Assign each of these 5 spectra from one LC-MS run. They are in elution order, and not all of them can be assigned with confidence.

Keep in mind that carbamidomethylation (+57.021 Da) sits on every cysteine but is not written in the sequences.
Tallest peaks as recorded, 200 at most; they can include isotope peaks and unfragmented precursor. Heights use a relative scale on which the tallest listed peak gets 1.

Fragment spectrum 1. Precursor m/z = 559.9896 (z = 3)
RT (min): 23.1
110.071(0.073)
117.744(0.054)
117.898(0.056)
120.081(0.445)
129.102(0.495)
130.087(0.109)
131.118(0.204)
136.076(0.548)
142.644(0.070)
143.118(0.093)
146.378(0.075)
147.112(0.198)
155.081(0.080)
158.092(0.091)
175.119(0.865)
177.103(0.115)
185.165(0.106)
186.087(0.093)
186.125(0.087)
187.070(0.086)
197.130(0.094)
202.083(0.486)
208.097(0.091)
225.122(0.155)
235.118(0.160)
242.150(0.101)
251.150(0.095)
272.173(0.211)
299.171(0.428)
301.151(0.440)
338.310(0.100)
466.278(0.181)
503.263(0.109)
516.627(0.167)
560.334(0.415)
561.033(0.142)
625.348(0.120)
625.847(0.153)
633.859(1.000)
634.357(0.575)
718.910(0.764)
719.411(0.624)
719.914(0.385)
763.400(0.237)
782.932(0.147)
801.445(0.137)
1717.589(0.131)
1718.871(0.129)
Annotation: y1 (175.119) | y3 (466.278) | y6 (763.400) | y10 2+ (633.859) | y12 2+ (718.910) | y13 2+ (782.932) | b2 (242.150) | b3 (299.171) | y1-NH3 (158.092) | y10-NH3 2+ (625.348) | b2-NH3 (225.122) | int(QG) (186.087) | int(PH) (235.118) | int(HL) (251.150) | immonium H (110.071) | immonium Y (136.076) | y10-NH3 2+ M+1 (625.847) | y10 2+ M+1 (634.357) | y12 2+ M+1 (719.411) | y12 2+ M+2 (719.914)
Candidate: IQGIPHLRPAEYKR (very high)

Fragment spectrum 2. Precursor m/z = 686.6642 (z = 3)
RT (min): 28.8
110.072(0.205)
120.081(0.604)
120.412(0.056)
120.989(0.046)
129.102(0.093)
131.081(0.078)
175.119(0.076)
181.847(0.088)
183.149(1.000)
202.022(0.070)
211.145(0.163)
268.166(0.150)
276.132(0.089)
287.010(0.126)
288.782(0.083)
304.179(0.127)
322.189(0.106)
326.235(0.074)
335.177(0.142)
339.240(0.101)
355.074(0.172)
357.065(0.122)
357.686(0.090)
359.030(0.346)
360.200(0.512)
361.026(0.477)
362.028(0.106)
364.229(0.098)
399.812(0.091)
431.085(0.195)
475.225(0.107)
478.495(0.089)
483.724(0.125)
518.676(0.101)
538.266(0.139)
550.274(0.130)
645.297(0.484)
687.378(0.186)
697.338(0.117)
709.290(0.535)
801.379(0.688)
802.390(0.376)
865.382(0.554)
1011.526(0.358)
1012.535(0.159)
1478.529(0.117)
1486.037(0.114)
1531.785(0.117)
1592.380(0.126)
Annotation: y1 (175.119) | y6 (709.290) | y8 (865.382) | y10 2+ (538.266) | b3 (322.189) | b6 (550.274) | b7 (697.338) | y6-CH4SO (645.297) | y10-CH4SO (1011.526) | b3-H2O (304.179) | b10-NH3 2+ (483.724) | int(PIG) (268.166) | immonium H (110.072) | immonium F (120.081) | y10-CH4SO M+1 (1012.535)
Candidate: ALHGGNFQGTPIGVAM[Oxidation]DNSR (high)

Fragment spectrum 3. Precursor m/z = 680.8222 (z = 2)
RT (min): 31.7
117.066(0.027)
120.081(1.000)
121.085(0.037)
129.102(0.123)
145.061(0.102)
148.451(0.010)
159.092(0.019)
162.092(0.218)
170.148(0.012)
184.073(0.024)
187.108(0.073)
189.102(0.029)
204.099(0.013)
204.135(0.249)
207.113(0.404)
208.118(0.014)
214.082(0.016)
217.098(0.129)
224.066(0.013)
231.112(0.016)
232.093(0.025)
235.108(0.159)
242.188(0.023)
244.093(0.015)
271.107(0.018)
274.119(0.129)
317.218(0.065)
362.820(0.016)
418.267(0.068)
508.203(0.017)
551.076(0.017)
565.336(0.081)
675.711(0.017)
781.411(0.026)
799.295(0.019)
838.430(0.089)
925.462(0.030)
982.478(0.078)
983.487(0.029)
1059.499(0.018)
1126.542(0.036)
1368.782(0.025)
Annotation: none
Candidate: unknown

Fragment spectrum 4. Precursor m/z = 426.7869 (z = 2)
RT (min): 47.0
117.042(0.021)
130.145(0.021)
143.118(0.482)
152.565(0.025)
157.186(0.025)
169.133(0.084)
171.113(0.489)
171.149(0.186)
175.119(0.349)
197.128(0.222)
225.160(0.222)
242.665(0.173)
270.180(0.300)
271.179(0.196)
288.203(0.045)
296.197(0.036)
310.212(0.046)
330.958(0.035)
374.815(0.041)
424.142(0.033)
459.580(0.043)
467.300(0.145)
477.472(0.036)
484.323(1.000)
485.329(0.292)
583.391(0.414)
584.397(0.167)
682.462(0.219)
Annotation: y1 (175.119) | y2 (288.203) | y4 (484.323) | y4 2+ (242.665) | y5 (583.391) | y6 (682.462) | b2 (171.113) | b3 (270.180) | y2-NH3 (271.179) | y4-NH3 (467.300) | a2 (143.118) | int(VP-CO) (169.133) | int(VP) (197.128) | int(VVP) (296.197) | int(PVI) (310.212) | y4 M+1 (485.329) | y5 M+1 (584.397)
Candidate: GLVVPVIR (moderate)

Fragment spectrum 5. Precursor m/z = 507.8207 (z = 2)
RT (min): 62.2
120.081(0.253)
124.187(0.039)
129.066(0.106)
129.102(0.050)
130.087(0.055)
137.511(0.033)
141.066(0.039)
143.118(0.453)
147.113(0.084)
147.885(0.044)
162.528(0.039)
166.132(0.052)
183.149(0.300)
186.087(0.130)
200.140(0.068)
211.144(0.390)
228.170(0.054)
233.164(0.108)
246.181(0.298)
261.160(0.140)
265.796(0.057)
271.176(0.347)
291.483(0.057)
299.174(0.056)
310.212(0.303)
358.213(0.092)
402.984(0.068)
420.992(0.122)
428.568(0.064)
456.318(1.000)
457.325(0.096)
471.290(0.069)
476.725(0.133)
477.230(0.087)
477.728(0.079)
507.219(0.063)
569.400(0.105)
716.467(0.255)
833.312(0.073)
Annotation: y1 (147.113) | y2 (246.181) | y4 (456.318) | y5 (569.400) | y6 (716.467) | b2 (129.066) | b3 (186.087) | b4 (299.174) | y1-H2O (129.102) | y1-NH3 (130.087) | y2-H2O (228.170) | a4 (271.176) | int(LP-CO) (183.149) | int(LP) (211.144) | int(IF-CO) (233.164) | int(IF) (261.160) | int(PLV) (310.212) | int(FLP) (358.213) | immonium F (120.081) | y4 M+1 (457.325)
Candidate: AGGIFLPLVK (high)

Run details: organism=Arabidopsis thaliana. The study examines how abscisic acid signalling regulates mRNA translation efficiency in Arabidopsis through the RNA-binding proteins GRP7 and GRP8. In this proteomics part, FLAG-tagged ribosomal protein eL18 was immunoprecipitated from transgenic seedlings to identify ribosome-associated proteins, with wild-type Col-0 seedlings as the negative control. Sample details: material: seedlings, 3 days old; strain: Col-0; genotype: wild type (no FLAG tag); extract: anti-FLAG immunoprecipitate; method: in-gel digest, nanoLC-MS/MS Q Exactive. The peptides come from proteins digested with trypsin. Fragmentation was done with HCD.